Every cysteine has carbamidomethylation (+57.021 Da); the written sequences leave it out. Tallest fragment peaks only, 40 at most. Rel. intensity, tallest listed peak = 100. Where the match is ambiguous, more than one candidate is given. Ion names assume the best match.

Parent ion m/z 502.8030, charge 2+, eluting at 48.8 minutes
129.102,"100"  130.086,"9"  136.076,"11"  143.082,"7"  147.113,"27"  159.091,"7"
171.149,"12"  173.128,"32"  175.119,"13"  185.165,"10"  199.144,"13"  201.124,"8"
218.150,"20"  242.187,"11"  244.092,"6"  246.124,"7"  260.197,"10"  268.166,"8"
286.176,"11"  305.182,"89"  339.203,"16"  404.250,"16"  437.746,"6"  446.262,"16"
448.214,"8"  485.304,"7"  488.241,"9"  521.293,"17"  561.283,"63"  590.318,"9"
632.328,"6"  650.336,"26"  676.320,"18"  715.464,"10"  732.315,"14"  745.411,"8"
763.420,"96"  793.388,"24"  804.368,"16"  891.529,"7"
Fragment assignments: 147.113 [y1 +K], 260.197 [y2 +L], 521.293 [y5 +SSS], 650.336 [y6 +E], 763.420 [y7 +L], 446.262 [y8++ +K], 242.187 [b2 +LK], 286.176 [b5++ +LES], 745.411 [b7 +SS], 129.102 [y1-H2O], 130.086 [y1-NH3], 632.328 [y6-H2O], 437.746 [y8-NH3++]
Match: LKLESSSLK (99%)
PTMs: none
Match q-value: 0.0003
Taxon: Homo sapiens
Precursor neutral mass: 1003.591 Da
Order not shown by the fragments: none

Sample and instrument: Sample organism: Homo sapiens. Sample conditions: strain: HEK293T; material: cells; genotype: 3x-FLAG-viperin overexpression; treatment: anti-FLAG pull-down; extract: anti-FLAG immunoprecipitation. The proteins were cleaved with trypsin. The measurements used Orbitrap Fusion as the mass spectrometer and HCD for fragmentation.